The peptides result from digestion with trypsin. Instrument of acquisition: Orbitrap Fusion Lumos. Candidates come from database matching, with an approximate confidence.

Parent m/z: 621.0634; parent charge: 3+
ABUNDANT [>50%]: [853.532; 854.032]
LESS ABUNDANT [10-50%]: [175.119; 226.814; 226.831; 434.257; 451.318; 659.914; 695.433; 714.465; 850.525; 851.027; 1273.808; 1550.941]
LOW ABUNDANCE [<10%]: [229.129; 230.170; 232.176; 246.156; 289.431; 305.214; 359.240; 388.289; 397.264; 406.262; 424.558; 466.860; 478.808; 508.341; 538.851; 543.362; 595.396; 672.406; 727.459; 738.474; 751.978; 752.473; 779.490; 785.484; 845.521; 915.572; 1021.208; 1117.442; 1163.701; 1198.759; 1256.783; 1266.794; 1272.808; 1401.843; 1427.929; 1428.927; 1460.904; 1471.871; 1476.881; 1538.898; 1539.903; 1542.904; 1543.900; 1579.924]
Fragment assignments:
175.119  y1
246.156  y2
359.240  y3
543.362  y5
672.406  y6
785.484  y7
1427.929  y10
714.465  y10^2+
434.257  b1
538.851  b4^2+
595.396  b5^2+
659.914  b6^2+
695.433  b7^2+
751.978  b8^2+
229.129  y2-NH3
406.262  a1
305.214  tag ion
1428.927  y10 isotope
Top hit: [TMTpro]-EPLK[TMTpro]LEAILAR - secure
Mods: a TMTpro tag on the N-terminus and a TMTpro tag on K4 | Elemental formula: C73[13C]14H151N17[15N]4O22 | Intensity explained: 27% | Bonds covered: 8 of 10 | Measured neutral mass: 1860.168 Da